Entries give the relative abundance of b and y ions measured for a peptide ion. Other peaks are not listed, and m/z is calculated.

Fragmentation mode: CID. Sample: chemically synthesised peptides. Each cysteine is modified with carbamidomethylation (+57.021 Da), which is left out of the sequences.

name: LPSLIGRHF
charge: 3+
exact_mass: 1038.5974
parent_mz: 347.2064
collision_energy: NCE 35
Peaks
166.086 | 2 "y1"
211.144 | 4 "b2"
303.145 | 1 "y2"
411.260 | 1 "b4"
415.238 | 31 "y7(2+)"
437.767 | 5 "b8(2+)"
463.764 | 100 "y8(2+)"
516.268 | 2 "y4"
581.366 | 1 "b6"

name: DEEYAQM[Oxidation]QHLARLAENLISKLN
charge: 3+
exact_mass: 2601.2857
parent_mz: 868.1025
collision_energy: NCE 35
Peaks
245.077 | 3 "b2"
344.224 | 1 "y6(2+)"
374.119 | 18 "b3"
461.272 | 15 "y4"
537.183 | 6 "b4"
557.827 | 3 "y10(2+)"
574.356 | 10 "y5"
608.220 | 7 "b5"
635.878 | 9 "y11(2+)"
671.396 | 13 "y12(2+)"
687.440 | 4 "y6"
727.938 | 15 "y13(2+)"
736.278 | 12 "b6"
744.830 | 22 "b12(2+)"
796.468 | 36 "y14(2+)"
801.483 | 33 "y7"
836.891 | 25 "b14(2+)"
860.497 | 6 "y15(2+)"
883.314 | 3 "b7"
901.412 | 27 "b15(2+)"
930.525 | 10 "y8"
934.015 | 18 "y16(2+)"
958.434 | 57 "b16(2+)"
998.044 | 21 "y17(2+)"
1001.563 | 31 "y9"
1011.372 | 1 "b8"
1014.976 | 97 "b17(2+)"
1033.562 | 45 "y18(2+)"
1071.518 | 100 "b18(2+)"
1115.094 | 84 "y19(2+)"
1148.431 | 13 "b9"
1179.081 | 63 "b20(2+)"
1235.623 | 21 "b21(2+)"
1261.515 | 7 "b10"
1332.552 | 4 "b11"

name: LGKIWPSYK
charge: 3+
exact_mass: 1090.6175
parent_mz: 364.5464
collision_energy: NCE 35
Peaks
247.634 | 21 "y4(2+)"
299.689 | 43 "b5(2+)"
340.674 | 86 "y5(2+)"
397.208 | 7 "y3"
461.263 | 14 "y7(2+)"
489.774 | 100 "y8(2+)"
494.261 | 29 "y4"

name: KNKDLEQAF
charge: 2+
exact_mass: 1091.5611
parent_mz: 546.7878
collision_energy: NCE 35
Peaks
166.086 | 13 "y1"
237.123 | 21 "y2"
243.145 | 13 "b2"
365.182 | 19 "y3"
371.240 | 15 "b3"
428.730 | 21 "b7(2+)"
464.248 | 100 "b8(2+)"
486.267 | 24 "b4"
494.225 | 7 "y4"
599.351 | 28 "b5"
607.309 | 11 "y5"
722.336 | 3 "y6"
728.394 | 43 "b6"
850.430 | 14 "y7"
856.452 | 45 "b7"
927.489 | 13 "b8"
964.473 | 54 "y8"

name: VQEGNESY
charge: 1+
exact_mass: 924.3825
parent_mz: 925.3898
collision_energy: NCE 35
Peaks
357.177 | 5 "b3"
398.156 | 1 "y3"
414.198 | 2 "b4"
512.199 | 9 "y4"
528.241 | 12 "b5"
569.220 | 12 "y5"
657.284 | 75 "b6"
698.263 | 100 "y6"
744.316 | 59 "b7"
826.321 | 8 "y7"

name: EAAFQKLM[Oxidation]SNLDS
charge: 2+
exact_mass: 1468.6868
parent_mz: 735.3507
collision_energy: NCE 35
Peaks
419.193 | 11 "b4"
535.236 | 41 "y5"
547.251 | 26 "b5"
568.774 | 4 "b10(2+)"
599.792 | 26 "y10(2+)"
625.316 | 37 "b11(2+)"
635.311 | 30 "y11(2+)"
670.829 | 19 "y12(2+)"
675.346 | 4 "b6"
682.271 | 100 "y6"
788.430 | 19 "b7"
795.355 | 15 "y7"
923.450 | 30 "y8"
935.466 | 70 "b8"
1022.498 | 15 "b9"
1051.509 | 33 "y9"
1136.541 | 22 "b10"
1198.577 | 11 "y10"

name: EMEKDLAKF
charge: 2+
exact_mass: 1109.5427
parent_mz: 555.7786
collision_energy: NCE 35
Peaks
166.086 | 16 "y1"
261.090 | 7 "b2"
294.181 | 18 "y2"
365.218 | 2 "y3"
373.673 | 2 "b6(2+)"
390.133 | 31 "b3"
409.192 | 5 "b7(2+)"
425.737 | 8 "y7(2+)"
473.239 | 100 "b8(2+)"
478.302 | 2 "y4"
491.257 | 4 "y8(2+)"
518.228 | 2 "b4"
593.329 | 2 "y5"
633.255 | 1 "b5"
721.424 | 1 "y6"
746.339 | 1 "b6"
817.376 | 4 "b7"
850.467 | 12 "y7"
945.471 | 46 "b8"

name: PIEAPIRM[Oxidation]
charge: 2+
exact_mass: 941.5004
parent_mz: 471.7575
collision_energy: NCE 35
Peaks
166.053 | 10 "y1"
211.144 | 32 "b2"
266.649 | 2 "y4(2+)"
322.154 | 5 "y2"
340.187 | 21 "b3"
366.689 | 1 "y6(2+)"
389.235 | 7 "b7(2+)"
411.224 | 28 "b4"
423.231 | 4 "y7(2+)"
435.238 | 2 "y3"
532.291 | 51 "y4"
603.328 | 36 "y5"
621.361 | 2 "b6"
732.371 | 100 "y6"
777.462 | 14 "b7"
845.455 | 7 "y7"

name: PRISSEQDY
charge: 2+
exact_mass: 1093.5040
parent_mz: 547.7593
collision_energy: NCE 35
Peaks
182.081 | 5 "y1"
254.161 | 4 "b2"
297.108 | 12 "y2"
335.680 | 1 "b6(2+)"
367.245 | 4 "b3"
399.709 | 8 "b7(2+)"
425.167 | 4 "y3"
454.277 | 9 "b4"
457.222 | 100 "b8(2+)"
499.233 | 3 "y8(2+)"
541.309 | 6 "b5"
641.241 | 4 "y5"
670.352 | 15 "b6"
728.273 | 1 "y6"
798.410 | 28 "b7"
841.357 | 3 "y7"
913.437 | 14 "b8"